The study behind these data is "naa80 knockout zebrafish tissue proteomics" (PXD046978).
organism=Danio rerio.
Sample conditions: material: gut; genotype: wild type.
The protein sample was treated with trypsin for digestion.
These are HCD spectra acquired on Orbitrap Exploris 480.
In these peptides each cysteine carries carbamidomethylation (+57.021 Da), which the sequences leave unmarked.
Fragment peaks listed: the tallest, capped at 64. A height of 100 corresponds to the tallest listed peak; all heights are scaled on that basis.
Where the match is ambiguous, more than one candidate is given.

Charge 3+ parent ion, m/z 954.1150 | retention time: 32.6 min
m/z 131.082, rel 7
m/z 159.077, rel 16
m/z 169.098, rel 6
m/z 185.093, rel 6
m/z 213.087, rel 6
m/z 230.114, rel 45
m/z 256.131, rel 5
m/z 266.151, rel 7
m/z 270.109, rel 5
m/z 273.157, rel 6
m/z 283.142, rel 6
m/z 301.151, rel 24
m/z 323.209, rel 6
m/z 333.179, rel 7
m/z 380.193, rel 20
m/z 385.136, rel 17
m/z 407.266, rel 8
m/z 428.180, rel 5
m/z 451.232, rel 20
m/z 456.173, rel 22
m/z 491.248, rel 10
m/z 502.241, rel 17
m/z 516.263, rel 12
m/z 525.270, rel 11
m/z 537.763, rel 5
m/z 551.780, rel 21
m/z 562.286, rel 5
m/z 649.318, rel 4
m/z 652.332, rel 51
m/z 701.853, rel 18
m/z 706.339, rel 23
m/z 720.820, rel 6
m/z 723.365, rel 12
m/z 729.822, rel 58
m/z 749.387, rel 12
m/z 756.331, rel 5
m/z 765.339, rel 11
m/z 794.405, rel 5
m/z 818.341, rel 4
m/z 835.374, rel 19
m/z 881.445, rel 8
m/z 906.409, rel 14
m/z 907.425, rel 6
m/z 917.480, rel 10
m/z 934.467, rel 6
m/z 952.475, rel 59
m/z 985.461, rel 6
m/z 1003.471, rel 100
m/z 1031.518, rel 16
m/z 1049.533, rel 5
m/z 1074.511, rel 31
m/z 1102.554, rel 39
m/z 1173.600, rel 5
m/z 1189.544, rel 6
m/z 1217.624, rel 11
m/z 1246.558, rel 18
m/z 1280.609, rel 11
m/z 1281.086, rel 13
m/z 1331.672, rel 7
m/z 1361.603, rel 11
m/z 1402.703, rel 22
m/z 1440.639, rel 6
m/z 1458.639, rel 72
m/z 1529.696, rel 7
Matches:
1. SAAAPPKEEAPPANAPDGDAPAEGSASAGEK [high]
Modifications: none
Precursor mass error: +2.5 ppm
Precursor neutral mass: 2859.323 Da
Order not fixed by the main ion series: S1-A2, P5-E9, P12-A13, S27-A28, G29-K31
Fragment assignments:
131.08  a2
159.08  b2
169.10  internal-AP
185.09  internal-PD-CO
213.09  internal-PD
230.11  b3
266.15  internal-APP
270.11  internal-PDG
273.16  a4
283.14  b4-H2O
301.15  b4
323.21  internal-PPK
333.18  y3
380.19  b5-H2O
385.14  internal-PDGD
451.23  internal-PPANA
456.17  internal-PDGDA
491.25  y5
502.24  y11++
516.26  b11-H2O++
525.27  b11++
537.76  y12++
562.29  y6
649.32  y7
652.33  internal-PPKEEA
701.85  b15++
706.34  y8
720.82  y16-H2O++
729.82  y16++
756.33  y17-H2O++
765.34  y17++
835.37  y9
881.45  b9
906.41  y10
934.47  b10-H2O
952.48  b10
985.46  y11-H2O
1003.47  y11
1031.52  b11-H2O
1049.53  b11
1074.51  y12
1189.54  y13
1217.62  b13
1246.56  y14
1280.61  y27++
1331.67  b14
1361.60  y15
1402.70  b15
1440.64  y16-H2O
1458.64  y16
1529.70  y17